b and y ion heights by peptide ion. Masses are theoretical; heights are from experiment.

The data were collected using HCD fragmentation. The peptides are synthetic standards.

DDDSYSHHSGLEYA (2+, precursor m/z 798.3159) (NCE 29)
1. 231.061,0.11 [b2]
2. 253.118,0.29 [y2]
3. 346.088,0.11 [b3]
4. 382.161,0.03 [y3]
5. 433.120,0.11 [b4]
6. 522.686,0.03 [b9 2+]
7. 551.197,0.22 [b10 2+]
8. 607.739,0.27 [b11 2+]
9. 625.775,0.04 [y11 2+]
10. 672.260,1.00 [b12 2+]
11. 683.289,0.05 [y12 2+]
12. 740.802,0.02 [y13 2+]
13. 753.792,0.22 [b13 2+]
14. 776.357,0.06 [y7]
15. 820.274,0.05 [b7]
16. 913.416,0.05 [y8]
17. 957.333,0.07 [b8]
18. 1000.448,0.10 [y9]
19. 1044.365,0.05 [b9]
20. 1101.387,0.07 [b10]
21. 1163.512,0.05 [y10]
22. 1214.471,0.09 [b11]
23. 1250.544,0.02 [y11]
24. 1343.513,0.14 [b12]

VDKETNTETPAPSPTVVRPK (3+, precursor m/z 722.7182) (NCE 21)
1. 244.166,0.02 [y2]
2. 343.198,0.03 [b3]
3. 398.756,0.28 [y7 2+]
4. 400.267,0.02 [y3]
5. 459.214,0.03 [b8 2+]
6. 472.240,0.02 [b4]
7. 490.798,1.00 [y9 2+]
8. 499.335,0.02 [y4]
9. 509.738,0.10 [b9 2+]
10. 558.264,0.04 [b10 2+]
11. 573.288,0.02 [b5]
12. 574.843,0.53 [y11 2+]
13. 593.783,0.18 [b11 2+]
14. 598.404,0.02 [y5]
15. 625.367,0.19 [y12 2+]
16. 642.309,0.03 [b12 2+]
17. 685.825,0.07 [b13 2+]
18. 687.331,0.04 [b6]
19. 689.888,0.02 [y13 2+]
20. 699.451,0.03 [y6]
21. 740.412,0.05 [y14 2+]
22. 788.378,0.03 [b7]
23. 796.504,0.21 [y7]
24. 847.957,0.09 [y16 2+]
25. 883.536,0.06 [y8]
26. 912.479,0.10 [y17 2+]
27. 917.421,0.11 [b8]
28. 961.995,0.03 [b18 2+]
29. 976.526,0.03 [y18 2+]
30. 980.589,0.40 [y9]
31. 1018.469,0.25 [b9]
32. 1051.626,0.03 [y10]
33. 1148.679,0.09 [y11]
34. 1186.559,0.36 [b11]
35. 1370.643,0.06 [b13]

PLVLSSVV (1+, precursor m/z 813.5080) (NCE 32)
1. 211.144,0.73 [b2]
2. 217.155,0.04 [y2]
3. 310.213,1.00 [b3]
4. 391.219,0.03 [y4]
5. 423.297,0.31 [b4]
6. 504.303,0.03 [y5]
7. 510.329,0.19 [b5]
8. 597.361,0.10 [b6]
9. 696.429,0.04 [b7]

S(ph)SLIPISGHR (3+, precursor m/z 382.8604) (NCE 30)
1. 156.593,0.03 [y2 2+]
2. 175.119,0.24 [y1]
3. 185.103,0.03 [y3 2+]
4. 228.619,0.05 [y4 2+]
5. 255.038,0.02 [b2]
6. 312.178,0.05 [y2]
7. 333.688,0.21 [y6 2+]
8. 368.122,0.02 [b3]
9. 369.199,0.19 [y3]
10. 390.230,0.02 [y7 2+]
11. 456.231,1.00 [y4]
12. 481.206,0.06 [b4]
13. 569.315,0.18 [y5]
14. 666.368,0.33 [y6]

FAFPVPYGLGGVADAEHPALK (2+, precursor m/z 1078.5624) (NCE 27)
1. 147.113,0.02 [y1]
2. 219.113,0.14 [b2]
3. 260.197,0.01 [y2]
4. 331.234,0.02 [y3]
5. 366.181,0.14 [b3]
6. 428.287,0.23 [y4]
7. 463.234,0.18 [b4]
8. 562.302,0.26 [b5]
9. 565.346,0.08 [y5]
10. 659.355,0.01 [b6]
11. 667.857,0.03 [y14 2+]
12. 694.388,0.01 [y6]
13. 749.388,0.02 [y15 2+]
14. 765.425,0.09 [y7]
15. 797.915,1.00 [y16 2+]
16. 822.419,0.04 [b7]
17. 847.449,0.04 [y17 2+]
18. 879.440,0.02 [b8]
19. 880.452,0.06 [y8]
20. 895.975,0.61 [y18 2+]
21. 951.489,0.12 [y9]
22. 969.510,0.28 [y19 2+]
23. 992.524,0.05 [b9]
24. 1005.510,0.02 [b20 2+]
25. 1049.546,0.02 [b10]
26. 1050.558,0.04 [y10]
27. 1107.579,0.07 [y11]
28. 1164.601,0.23 [y12]
29. 1205.635,0.02 [b12]
30. 1277.685,0.06 [y13]
31. 1334.706,0.13 [y14]
32. 1497.770,0.04 [y15]
33. 1594.822,0.67 [y16]
34. 1693.891,0.02 [y17]
35. 1728.838,0.03 [b17]
36. 1790.944,0.07 [y18]

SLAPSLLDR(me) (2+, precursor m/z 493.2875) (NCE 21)
1. 189.135,0.01 [y1]
2. 201.123,0.44 [b2]
3. 272.160,0.35 [b3]
4. 304.162,0.01 [y2]
5. 357.711,1.00 [y6 2+]
6. 369.213,0.01 [b4]
7. 393.229,0.60 [y7 2+]
8. 417.246,0.04 [y3]
9. 530.330,0.02 [y4]
10. 617.362,0.05 [y5]
11. 714.414,0.79 [y6]
12. 785.452,0.33 [y7]

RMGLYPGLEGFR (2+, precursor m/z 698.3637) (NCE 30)
1. 175.119,0.50 [y1]
2. 379.209,1.00 [y3]
3. 775.392,0.50 [b7]
4. 1017.519,1.00 [b9]

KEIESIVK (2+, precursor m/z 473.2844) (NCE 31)
1. 147.113,0.69 [y1]
2. 246.181,0.32 [y2]
3. 258.145,0.12 [b2]
4. 446.297,0.23 [y4]
5. 575.340,0.24 [y5]
6. 587.304,0.16 [b5]
7. 688.424,0.69 [y6]
8. 700.388,0.43 [b6]
9. 799.456,0.21 [b7]
10. 817.467,1.00 [y7]

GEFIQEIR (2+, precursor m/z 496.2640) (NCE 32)
1. 175.119,0.14 [y1]
2. 187.071,0.32 [b2]
3. 273.156,0.01 [y4 2+]
4. 288.203,0.26 [y2]
5. 329.698,0.03 [y5 2+]
6. 334.140,0.23 [b3]
7. 403.232,0.02 [y6 2+]
8. 417.246,0.21 [y3]
9. 447.224,0.01 [b4]
10. 545.304,1.00 [y4]
11. 658.388,0.51 [y5]
12. 805.457,0.43 [y6]

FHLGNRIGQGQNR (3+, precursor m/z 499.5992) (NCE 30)
1. 175.119,0.02 [y1]
2. 285.135,0.29 [b2]
3. 398.219,0.06 [b3]
4. 474.242,0.01 [y4]
5. 521.779,0.02 [y9 2+]
6. 550.289,0.41 [y10 2+]
7. 606.831,1.00 [y11 2+]
8. 659.322,0.03 [y6]
9. 675.361,0.04 [y12 2+]
10. 772.406,0.01 [y7]

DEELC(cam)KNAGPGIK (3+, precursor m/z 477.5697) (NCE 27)
1. 147.113,0.14 [y1]
2. 159.113,0.06 [y3 2+]
3. 207.639,0.04 [y4 2+]
4. 245.077,0.50 [b2]
5. 374.119,0.20 [b3]
6. 392.737,0.04 [y8 2+]
7. 414.271,0.19 [y4]
8. 471.293,0.28 [y5]
9. 472.753,0.38 [y9 2+]
10. 480.708,0.04 [b8 2+]
11. 529.295,0.46 [y10 2+]
12. 542.330,0.19 [y6]
13. 593.816,1.00 [y11 2+]
14. 656.373,0.16 [y7]
15. 658.337,0.05 [y12 2+]
16. 784.468,0.10 [y8]
17. 889.372,0.04 [b7]
18. 944.498,0.04 [y9]